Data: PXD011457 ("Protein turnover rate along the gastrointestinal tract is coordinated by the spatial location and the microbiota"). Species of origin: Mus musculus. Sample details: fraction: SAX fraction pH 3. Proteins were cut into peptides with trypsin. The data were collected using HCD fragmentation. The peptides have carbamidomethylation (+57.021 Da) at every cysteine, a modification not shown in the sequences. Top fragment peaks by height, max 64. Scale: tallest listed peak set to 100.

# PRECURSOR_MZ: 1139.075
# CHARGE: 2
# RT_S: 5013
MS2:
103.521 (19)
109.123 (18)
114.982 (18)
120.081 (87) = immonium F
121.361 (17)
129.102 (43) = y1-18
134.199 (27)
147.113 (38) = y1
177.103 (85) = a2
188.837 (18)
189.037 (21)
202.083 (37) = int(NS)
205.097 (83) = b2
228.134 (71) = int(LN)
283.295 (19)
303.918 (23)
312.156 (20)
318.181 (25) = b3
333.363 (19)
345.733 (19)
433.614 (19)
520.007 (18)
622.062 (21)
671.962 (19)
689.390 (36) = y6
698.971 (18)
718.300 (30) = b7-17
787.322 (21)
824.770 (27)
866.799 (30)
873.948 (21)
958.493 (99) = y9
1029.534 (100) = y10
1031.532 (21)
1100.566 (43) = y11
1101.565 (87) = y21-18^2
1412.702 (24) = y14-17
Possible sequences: {"GFLNSSELSELAAGPDREGSLK": 0.90}
Modifications: none
Elemental formula: C97H157N27O36
Monoisotopic mass: 2276.1285 Da
Intensity explained: 66%
Bonds covered: 7 of 21
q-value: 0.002
Species: Mus musculus